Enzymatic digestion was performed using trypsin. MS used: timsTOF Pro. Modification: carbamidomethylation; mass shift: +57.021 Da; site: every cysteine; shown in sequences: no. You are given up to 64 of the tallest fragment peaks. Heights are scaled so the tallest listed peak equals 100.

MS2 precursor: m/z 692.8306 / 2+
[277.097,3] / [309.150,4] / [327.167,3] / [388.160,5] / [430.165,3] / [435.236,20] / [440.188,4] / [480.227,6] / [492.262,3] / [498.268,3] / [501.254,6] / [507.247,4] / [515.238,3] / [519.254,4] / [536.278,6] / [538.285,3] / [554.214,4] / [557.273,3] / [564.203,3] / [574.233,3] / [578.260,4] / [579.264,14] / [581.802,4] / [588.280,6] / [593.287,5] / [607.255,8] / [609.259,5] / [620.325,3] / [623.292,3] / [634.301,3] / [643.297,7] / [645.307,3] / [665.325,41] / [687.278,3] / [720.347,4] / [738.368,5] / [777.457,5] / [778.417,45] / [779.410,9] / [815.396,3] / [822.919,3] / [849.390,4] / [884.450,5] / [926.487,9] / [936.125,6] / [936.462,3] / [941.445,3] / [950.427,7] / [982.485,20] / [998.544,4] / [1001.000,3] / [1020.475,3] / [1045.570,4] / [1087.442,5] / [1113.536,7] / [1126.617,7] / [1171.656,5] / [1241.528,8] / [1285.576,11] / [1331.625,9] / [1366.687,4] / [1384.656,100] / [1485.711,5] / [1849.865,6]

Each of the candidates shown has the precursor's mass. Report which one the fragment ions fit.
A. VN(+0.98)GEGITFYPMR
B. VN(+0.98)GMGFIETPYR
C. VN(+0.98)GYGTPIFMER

B

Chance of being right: 0.98
Peak labels: precursor (1384.656) | y6 (778.417) | y5 (665.325) | y3 (435.236) | y8 (982.485) | y11 (1285.576) | b6 (607.255) | y11++ (643.297) | y9 (1113.536) | b9 (950.427) | y4 (536.278) | b7 (720.347) | b8 (849.390) | y4-NH3 (519.254) | y11-H2O++ (634.301) | y9++ (557.273)